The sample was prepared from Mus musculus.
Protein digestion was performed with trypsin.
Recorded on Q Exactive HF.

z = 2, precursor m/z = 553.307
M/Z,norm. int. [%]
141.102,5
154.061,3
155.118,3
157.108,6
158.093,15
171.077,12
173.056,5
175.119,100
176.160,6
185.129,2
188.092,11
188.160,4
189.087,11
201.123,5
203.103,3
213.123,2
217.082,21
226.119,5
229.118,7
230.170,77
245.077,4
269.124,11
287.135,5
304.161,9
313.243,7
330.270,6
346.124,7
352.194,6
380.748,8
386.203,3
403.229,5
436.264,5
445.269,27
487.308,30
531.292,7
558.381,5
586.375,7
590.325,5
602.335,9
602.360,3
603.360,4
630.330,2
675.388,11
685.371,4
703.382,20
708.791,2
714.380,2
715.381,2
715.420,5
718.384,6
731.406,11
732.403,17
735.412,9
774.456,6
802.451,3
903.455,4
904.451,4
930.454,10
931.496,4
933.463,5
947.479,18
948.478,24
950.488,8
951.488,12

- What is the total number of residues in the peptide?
  Peptide length = 7 residues.

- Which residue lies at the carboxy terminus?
  It is arginine (R).

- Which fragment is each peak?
  m/z 175.119: y1 +R
m/z 304.161: y2 +E
m/z 403.229: y3 +V
m/z 380.748: y4++ +K(tmt)
m/z 445.269: y5++ +E
m/z 217.082: b2 +TD
m/z 346.124: b3 +E
m/z 703.382: b4 +K(tmt)
m/z 352.194: b4++
m/z 802.451: b5 +V
m/z 931.496: b6 +E
m/z 157.108: y1-H2O
m/z 158.093: y1-NH3
m/z 287.135: y2-NH3
m/z 386.203: y3-NH3
m/z 436.264: y5-H2O++
m/z 685.371: b4-H2O
m/z 189.087: a2
m/z 675.388: a4
m/z 774.456: a5
m/z 586.375: EK(tmt)V internal
m/z 602.335: DEK(tmt) internal
m/z 715.420: EK(tmt)VE internal
m/z 230.170: tag ion

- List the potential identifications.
  TDEK(tmt)VER 95%

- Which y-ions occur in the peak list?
  y1, y2, y3, y4 and y5.

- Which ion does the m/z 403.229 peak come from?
  Peak at m/z 403.229, assigned y3: the last 3 residues (VER), charge 1+.